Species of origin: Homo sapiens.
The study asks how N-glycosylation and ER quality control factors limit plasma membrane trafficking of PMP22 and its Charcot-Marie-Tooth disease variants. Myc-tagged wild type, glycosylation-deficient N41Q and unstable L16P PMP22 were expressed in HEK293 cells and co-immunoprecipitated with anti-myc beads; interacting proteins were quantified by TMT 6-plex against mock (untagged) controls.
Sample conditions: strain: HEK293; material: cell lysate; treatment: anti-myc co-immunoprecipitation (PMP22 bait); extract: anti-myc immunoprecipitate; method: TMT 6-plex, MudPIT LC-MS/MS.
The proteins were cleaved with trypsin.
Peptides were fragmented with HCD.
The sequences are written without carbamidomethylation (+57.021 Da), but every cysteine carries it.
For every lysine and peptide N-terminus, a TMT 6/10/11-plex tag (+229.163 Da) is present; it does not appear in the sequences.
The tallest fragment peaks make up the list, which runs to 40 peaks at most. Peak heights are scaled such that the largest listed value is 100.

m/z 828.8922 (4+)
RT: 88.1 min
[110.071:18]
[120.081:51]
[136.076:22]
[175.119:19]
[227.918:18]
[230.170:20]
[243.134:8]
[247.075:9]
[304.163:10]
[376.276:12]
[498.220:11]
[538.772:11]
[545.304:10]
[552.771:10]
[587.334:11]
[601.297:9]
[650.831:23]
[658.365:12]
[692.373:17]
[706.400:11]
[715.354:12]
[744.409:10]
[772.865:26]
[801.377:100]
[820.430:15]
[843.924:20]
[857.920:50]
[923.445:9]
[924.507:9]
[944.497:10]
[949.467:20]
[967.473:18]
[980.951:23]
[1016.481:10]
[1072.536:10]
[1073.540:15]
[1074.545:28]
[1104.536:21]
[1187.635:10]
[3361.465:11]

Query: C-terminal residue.
It is arginine (R).

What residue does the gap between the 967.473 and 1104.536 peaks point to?
A difference of 137.063 is observed; it matches histidine (H), residue mass 137.059.

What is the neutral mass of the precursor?
3311.540 Da = 4 × (m/z − 1.00728).

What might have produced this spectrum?
FTLDCTHPVEDGIMDAANFEQFLQER
P(correct): 99%
Next best: nothing close

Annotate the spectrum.
175.119 = y_1 +R, 304.163 = y_2 +E, 545.304 = y_4 +LQ, 692.373 = y_5 +F, 820.430 = y_6 +Q, 949.467 = y_7 +E, 706.400 = b_4, 967.473 = b_6 +CT, 1104.536 = b_7 +H, 552.771 = b_7 2+, 601.297 = b_8 2+ +P, 650.831 = b_9 2+ +V, 715.354 = b_10 2+ +E, 772.865 = b_11 2+ +D, 801.377 = b_12 2+ +G, 857.920 = b_13 2+ +I, 923.445 = b_14 2+ +M, 980.951 = b_15 2+ +D, 1016.481 = b_16 2+ +A, 247.075 = MD internal, 498.220 = PVEDG internal, 110.071 = immonium H, 120.081 = immonium F, 230.170 = whole tag

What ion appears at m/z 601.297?
The signal at m/z 601.297 is annotated b_8 2+: the first 8 residues (FTLDCTHP), charge 2+.

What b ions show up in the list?
b4, b6, b7, b8, b9, b10, b11, b12, b13, b14, b15 and b16.

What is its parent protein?
Large ribosomal subunit protein eL22 (RPL22, P35268), residues 21 to 46.

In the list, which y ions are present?
y1, y2, y4, y5, y6 and y7.